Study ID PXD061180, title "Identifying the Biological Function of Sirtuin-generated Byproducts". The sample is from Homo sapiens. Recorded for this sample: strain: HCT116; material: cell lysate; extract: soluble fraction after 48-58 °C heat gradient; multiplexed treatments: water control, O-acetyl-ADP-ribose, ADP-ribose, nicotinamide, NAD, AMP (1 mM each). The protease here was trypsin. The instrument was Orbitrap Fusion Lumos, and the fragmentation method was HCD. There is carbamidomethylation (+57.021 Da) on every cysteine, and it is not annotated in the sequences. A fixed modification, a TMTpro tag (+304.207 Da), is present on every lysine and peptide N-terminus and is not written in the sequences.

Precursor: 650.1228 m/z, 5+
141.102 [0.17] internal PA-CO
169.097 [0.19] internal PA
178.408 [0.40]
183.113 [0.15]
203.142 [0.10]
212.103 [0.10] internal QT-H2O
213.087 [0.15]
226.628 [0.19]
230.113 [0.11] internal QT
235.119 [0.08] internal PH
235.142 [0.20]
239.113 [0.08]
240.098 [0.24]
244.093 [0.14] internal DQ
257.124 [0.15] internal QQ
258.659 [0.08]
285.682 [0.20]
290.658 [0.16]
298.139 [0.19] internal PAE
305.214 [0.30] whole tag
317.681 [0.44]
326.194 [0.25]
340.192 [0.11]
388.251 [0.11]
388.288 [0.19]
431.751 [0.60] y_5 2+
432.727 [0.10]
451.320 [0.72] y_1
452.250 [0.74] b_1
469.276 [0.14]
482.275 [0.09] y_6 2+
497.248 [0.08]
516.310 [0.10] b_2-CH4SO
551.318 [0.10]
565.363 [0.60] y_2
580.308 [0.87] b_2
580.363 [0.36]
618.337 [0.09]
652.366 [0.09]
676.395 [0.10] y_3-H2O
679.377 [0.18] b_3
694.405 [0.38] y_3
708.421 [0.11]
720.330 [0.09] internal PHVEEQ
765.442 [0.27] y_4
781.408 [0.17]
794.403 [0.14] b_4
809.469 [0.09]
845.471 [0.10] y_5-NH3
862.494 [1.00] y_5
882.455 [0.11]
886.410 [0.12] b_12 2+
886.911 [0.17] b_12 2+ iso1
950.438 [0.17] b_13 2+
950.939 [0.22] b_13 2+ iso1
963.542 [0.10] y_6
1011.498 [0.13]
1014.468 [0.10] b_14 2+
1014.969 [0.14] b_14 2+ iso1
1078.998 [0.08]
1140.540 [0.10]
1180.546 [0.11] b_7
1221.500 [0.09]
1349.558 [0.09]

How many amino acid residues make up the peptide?
22 residues long.

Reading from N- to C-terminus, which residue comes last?
K, lysine.

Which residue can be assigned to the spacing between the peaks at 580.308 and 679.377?
Here the gap is 99.069, a match for valine (V) with its residue mass of 99.068.

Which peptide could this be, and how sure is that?
M[+15.9949]QVDQEEPHVEEQQQQTPAENK
Probability correct: 99%

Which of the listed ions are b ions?
b1, b2, b3, b4, b7, b12, b13 and b14.

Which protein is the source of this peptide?
Heat shock 70 kDa protein 4 (HSPA4, P34932), residues 522 to 543.

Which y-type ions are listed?
y1, y2, y3, y4, y5 and y6.

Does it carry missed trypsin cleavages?
Count: 0.